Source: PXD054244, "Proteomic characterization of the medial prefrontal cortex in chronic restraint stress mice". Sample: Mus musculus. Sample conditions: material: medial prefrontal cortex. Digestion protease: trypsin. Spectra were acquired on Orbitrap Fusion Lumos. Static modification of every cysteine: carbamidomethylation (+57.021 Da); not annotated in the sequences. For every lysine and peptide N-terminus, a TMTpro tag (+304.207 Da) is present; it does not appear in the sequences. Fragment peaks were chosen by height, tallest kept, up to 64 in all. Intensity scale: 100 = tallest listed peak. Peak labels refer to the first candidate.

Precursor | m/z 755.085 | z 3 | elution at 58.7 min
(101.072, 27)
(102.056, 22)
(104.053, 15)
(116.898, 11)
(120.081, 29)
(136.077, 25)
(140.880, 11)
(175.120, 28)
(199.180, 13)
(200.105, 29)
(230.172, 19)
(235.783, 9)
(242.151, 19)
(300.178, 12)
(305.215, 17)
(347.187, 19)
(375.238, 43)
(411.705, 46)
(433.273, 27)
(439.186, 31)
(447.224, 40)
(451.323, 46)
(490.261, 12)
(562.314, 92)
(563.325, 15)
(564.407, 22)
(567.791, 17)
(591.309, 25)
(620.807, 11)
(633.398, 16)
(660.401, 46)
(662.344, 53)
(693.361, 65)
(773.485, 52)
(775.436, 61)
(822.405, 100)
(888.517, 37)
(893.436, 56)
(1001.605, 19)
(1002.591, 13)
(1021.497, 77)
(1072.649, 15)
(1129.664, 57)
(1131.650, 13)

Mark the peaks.
175.120: y1 +R | 375.238: y3 +IS | 490.261: y4 +D | 591.309: y5 +T | 662.344: y6 +A | 775.436: y7 +L | 888.517: y8 +I | 1001.605: y9 +L | 1072.649: y10 +A | 1129.664: y11 +G | 433.273: b1 +Q | 562.314: b2 +E | 693.361: b3 +M | 822.405: b4 +E | 893.436: b5 +A | 1021.497: b6 +Q | 200.105: internal-AQ | 242.151: internal-QI | 101.072: imm(Q) | 102.056: imm(E) | 104.053: imm(M) | 305.215: cleaved tag

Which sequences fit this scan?
QEMEAQIGALILATDISR
Est. probability: 99%